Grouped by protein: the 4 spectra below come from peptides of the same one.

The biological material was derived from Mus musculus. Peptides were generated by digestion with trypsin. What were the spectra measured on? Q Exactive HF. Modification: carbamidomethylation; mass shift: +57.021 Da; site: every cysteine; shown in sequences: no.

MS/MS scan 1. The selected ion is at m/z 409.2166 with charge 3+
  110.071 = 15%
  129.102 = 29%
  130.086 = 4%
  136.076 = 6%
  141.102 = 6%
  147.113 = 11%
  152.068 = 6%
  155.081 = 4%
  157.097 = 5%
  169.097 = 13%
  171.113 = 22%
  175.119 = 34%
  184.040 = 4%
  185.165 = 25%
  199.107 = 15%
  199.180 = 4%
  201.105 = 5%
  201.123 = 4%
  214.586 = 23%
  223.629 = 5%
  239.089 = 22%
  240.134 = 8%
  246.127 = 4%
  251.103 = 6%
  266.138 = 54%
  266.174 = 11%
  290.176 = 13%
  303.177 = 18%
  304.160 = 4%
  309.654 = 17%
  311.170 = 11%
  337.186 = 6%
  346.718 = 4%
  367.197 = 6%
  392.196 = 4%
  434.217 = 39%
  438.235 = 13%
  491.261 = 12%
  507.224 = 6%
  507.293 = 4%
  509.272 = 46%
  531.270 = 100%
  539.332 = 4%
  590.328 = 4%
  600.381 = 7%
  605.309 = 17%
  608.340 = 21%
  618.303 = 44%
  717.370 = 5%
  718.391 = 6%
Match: TPPAAAVSPMQR
Certainty: very high
Close rivals: -
What each peak is:
141.10	int. PA-CO
169.10	int. PA
171.11	a2
175.12	y1
199.11	b2
240.13	int. PAA
266.14	y4²⁺
303.18	y2
309.65	y5²⁺
311.17	int. PAAA
337.19	int. PPAA
367.20	b4
434.22	y3
438.24	b5
491.26	b6-H2O
507.29	int. PPAAAV
509.27	b6
531.27	y4
590.33	b7-H2O
608.34	b7
618.30	y5
717.37	y6

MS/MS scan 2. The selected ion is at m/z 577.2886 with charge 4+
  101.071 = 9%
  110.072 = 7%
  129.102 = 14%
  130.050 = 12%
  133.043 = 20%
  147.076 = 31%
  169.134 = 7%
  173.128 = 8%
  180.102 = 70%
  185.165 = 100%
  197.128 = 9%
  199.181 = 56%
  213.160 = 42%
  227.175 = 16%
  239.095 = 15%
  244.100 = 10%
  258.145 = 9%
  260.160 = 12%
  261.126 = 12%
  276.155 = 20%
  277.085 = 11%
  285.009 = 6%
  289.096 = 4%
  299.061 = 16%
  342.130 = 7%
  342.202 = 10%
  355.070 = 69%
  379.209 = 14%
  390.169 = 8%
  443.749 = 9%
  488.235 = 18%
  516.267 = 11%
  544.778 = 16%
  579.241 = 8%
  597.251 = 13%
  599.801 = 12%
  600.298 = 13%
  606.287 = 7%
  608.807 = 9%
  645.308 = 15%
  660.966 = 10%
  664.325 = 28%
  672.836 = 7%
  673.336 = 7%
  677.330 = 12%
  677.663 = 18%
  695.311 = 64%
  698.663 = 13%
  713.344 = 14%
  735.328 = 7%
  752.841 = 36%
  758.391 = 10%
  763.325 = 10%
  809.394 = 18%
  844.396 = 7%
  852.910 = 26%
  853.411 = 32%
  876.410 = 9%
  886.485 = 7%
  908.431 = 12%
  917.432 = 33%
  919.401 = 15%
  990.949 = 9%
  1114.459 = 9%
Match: VILM[+15.9949]ESLCQQSDKLEHFGR
Certainty: very high
Close rivals: -
What each peak is:
101.07	imm. Q
110.07	imm. H
133.04	imm. C(cam)
185.17	a2
213.16	b2
379.21	y3
390.17	int. LM[+15.9949]E
443.75	y7²⁺
516.27	y4
544.78	y9²⁺
599.80	y10-H2O²⁺
600.30	y10-NH3²⁺
608.81	y10²⁺
645.31	y5
660.97	y16³⁺
664.33	y11-NH3²⁺
672.84	y11²⁺
673.34	y11²⁺ isotope
698.66	y17³⁺
758.39	y6
809.39	y13²⁺
844.40	y14-NH3²⁺
852.91	y14²⁺
853.41	y14²⁺ isotope
886.49	y7
908.43	y15-H2O²⁺
917.43	y15²⁺
990.95	y16²⁺

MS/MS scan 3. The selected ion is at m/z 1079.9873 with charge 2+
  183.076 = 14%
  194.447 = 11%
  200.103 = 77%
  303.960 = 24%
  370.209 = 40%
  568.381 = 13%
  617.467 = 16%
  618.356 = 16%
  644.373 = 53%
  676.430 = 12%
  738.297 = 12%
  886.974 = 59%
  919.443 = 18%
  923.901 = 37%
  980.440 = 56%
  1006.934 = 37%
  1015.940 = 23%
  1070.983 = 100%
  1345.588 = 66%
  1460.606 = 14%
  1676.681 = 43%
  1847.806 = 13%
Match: AQLGISEDHCEGEDRSEVK
Certainty: very high
Close rivals: -
What each peak is:
183.08	b2-NH3
200.10	b2
370.21	b4
618.36	y5
919.44	y8
923.90	y16²⁺
980.44	y17²⁺
1006.93	b18²⁺
1070.98	p-H2O²⁺
1345.59	y11
1460.61	y12
1676.68	y14

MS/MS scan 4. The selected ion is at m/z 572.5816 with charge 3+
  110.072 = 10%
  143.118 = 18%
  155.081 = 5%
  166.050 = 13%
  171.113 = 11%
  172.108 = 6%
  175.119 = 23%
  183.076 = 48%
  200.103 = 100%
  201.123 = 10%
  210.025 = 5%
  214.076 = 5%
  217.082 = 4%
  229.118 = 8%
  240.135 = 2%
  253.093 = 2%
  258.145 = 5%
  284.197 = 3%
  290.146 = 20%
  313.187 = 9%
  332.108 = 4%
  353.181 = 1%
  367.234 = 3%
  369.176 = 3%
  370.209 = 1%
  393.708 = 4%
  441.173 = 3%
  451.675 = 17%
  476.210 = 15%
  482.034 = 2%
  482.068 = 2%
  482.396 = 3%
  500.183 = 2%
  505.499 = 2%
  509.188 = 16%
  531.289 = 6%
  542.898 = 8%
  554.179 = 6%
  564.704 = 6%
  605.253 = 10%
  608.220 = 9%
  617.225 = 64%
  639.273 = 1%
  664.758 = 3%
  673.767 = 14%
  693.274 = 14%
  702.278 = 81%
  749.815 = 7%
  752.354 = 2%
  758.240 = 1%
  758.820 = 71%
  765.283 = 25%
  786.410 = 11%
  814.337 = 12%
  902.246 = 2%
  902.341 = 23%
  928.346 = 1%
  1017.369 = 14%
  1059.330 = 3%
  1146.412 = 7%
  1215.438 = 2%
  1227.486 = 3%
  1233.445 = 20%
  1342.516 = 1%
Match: AQLGISEDHCEGEDR
Certainty: very high
Close rivals: -
What each peak is:
110.07	imm. H
143.12	int. LG-CO
171.11	int. LG
172.11	a2
175.12	y1
183.08	b2-NH3
200.10	b2
201.12	int. IS
217.08	int. SE
240.14	int. GIS-H2O
253.09	int. DH
258.15	int. GIS
284.20	int. LGI
290.15	y2
313.19	b3
332.11	int. SED
353.18	b4-NH3
370.21	b4
451.68	y7²⁺
476.21	y4
500.18	y8-H2O²⁺
509.19	y8²⁺
564.70	y9-H2O²⁺
605.25	y5
608.22	y10-H2O²⁺
617.23	y10²⁺
664.76	y11-H2O²⁺
673.77	y11²⁺
693.27	y12-H2O²⁺
702.28	y12²⁺
749.82	y13-H2O²⁺
758.82	y13²⁺
765.28	y6
814.34	y14-NH3²⁺
902.34	y7
1017.37	y8
1146.41	y9
1215.44	y10-H2O
1233.45	y10

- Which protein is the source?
  Cytospin-A (Specc1l, Q2KN98).

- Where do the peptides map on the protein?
  AQLGISEDHCEGEDR (211-225), AQLGISEDHCEGEDRSEVK (211-229), VILMESLCQQSDKLEHFGR (444-462), TPPAAAVSPMQR (875-886).

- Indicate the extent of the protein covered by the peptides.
  Of the 1118 residues in the protein, the peptides cover 50, or 4%.